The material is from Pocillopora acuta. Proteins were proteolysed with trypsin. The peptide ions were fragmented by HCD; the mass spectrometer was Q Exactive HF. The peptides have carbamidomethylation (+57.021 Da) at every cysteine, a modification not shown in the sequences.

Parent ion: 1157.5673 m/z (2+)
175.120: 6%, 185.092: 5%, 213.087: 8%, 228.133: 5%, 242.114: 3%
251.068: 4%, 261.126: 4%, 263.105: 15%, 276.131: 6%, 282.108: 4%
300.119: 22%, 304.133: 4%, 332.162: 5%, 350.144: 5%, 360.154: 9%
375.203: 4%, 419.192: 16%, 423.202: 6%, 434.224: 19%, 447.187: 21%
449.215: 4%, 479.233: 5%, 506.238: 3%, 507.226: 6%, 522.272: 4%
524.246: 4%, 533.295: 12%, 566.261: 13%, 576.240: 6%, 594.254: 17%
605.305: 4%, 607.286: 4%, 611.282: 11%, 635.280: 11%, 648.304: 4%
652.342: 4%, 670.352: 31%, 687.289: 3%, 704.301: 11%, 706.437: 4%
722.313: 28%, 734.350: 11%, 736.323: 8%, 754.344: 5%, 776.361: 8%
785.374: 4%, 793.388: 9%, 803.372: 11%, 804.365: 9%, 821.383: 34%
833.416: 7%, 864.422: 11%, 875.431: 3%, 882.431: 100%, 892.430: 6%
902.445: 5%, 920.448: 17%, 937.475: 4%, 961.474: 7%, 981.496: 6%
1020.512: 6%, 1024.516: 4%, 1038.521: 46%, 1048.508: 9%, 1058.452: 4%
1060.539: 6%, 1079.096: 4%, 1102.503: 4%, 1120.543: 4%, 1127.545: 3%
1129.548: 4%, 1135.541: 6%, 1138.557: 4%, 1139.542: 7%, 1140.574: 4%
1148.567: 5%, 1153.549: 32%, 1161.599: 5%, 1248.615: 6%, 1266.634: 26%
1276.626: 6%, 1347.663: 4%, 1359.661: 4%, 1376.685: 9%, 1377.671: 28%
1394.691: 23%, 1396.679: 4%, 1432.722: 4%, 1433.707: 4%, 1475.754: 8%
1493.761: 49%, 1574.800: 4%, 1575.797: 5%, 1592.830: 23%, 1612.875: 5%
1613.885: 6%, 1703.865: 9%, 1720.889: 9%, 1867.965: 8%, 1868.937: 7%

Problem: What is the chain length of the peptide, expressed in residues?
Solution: 21 residues long.

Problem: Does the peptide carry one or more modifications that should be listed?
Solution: Nope.

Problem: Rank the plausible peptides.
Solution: {"SPDFFQVVQLDGVPDHVGTEK": "firm, 99%"}

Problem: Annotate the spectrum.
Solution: 185.09 b2; 213.09 PD internal; 228.13 QV internal; 282.11 b3-H2O; 300.12 b3; 350.14 PDH internal; 360.15 PDF internal; 375.20 FQV internal; 419.19 a4; 423.20 FFQ internal; 434.22 y4; 447.19 b4; 449.22 VPDH internal; 506.24 PDHVG internal; 507.23 PDFF internal; 522.27 FFQV internal; 533.30 y5; 566.26 a5; 576.24 b5-H2O; 594.25 b5; 607.29 PDHVGT internal; 635.28 PDFFQ internal; 652.34 y6-H2O; 670.35 y6; 704.30 b6-H2O; 722.31 b6; 734.35 PDFFQV internal; 785.37 y7; 793.39 a7; 803.37 b7-H2O; 804.37 b7-NH3; 821.38 b7; 864.42 y8-H2O; 882.43 y8; 902.45 b8-H2O; 920.45 b8; 981.50 y9; 1020.51 y10-H2O; 1038.52 y10; 1048.51 b9; 1135.54 y11-H2O; 1148.57 p-H2O++; 1153.55 y11; 1161.60 b10; 1248.62 y12-H2O; 1266.63 y12; 1276.63 b11; 1376.69 y13-H2O; 1377.67 y13-NH3; 1394.69 y13; 1432.72 b13; 1475.75 y14-H2O; 1493.76 y14; 1575.80 y15-NH3; 1592.83 y15; 1703.87 y16-NH3; 1720.89 y16; 1867.97 y17

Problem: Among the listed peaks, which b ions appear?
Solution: b2, b3, b4, b5, b6, b7, b8, b9, b10, b11 and b13.